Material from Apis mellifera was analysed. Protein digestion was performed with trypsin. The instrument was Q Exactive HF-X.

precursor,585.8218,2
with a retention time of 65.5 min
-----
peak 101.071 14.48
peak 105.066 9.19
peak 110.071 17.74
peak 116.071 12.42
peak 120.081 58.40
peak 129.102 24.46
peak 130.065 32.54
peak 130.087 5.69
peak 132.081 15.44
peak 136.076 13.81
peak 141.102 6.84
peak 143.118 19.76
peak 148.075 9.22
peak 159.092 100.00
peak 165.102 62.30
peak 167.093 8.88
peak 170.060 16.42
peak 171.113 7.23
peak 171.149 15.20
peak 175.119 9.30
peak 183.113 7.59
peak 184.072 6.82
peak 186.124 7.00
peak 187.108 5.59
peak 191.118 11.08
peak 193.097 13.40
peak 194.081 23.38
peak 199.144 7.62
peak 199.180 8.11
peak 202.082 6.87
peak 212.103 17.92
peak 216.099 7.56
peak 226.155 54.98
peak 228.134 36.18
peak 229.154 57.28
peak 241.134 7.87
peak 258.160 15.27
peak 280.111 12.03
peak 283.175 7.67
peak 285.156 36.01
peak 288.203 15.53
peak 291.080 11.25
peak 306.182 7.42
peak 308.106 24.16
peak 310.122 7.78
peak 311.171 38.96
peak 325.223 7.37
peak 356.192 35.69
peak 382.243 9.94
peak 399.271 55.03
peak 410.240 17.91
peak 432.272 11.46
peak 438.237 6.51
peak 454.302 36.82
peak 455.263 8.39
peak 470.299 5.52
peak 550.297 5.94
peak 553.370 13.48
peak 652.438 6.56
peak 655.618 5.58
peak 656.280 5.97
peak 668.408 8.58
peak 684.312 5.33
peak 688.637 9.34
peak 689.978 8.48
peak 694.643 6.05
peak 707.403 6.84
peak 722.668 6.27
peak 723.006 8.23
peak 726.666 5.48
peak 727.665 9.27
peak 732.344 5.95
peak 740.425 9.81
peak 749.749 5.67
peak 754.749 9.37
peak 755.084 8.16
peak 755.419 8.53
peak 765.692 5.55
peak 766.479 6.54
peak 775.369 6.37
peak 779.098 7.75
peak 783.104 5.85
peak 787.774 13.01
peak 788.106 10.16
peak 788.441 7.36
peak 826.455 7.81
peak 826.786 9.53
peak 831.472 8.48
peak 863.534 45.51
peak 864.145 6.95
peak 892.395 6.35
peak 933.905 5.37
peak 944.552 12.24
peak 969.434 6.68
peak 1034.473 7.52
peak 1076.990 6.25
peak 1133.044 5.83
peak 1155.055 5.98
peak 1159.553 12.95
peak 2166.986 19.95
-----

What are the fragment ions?
immonium F = 120.08; y2 = 229.15; y8 = 863.53; y4 = 454.30; b2 = 308.11; y5 = 553.37; a2 = 280.11; y8²⁺ = 432.27; y6 = 652.44; y7 = 766.48

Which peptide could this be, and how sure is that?
#1 FC(cam)PNVVPKPL [99%]

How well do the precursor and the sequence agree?
Calculated m/z 585.8206 implies an error of +2.0 ppm.

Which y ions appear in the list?
y2, y4, y5, y6, y7 and y8.

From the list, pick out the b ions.
b2.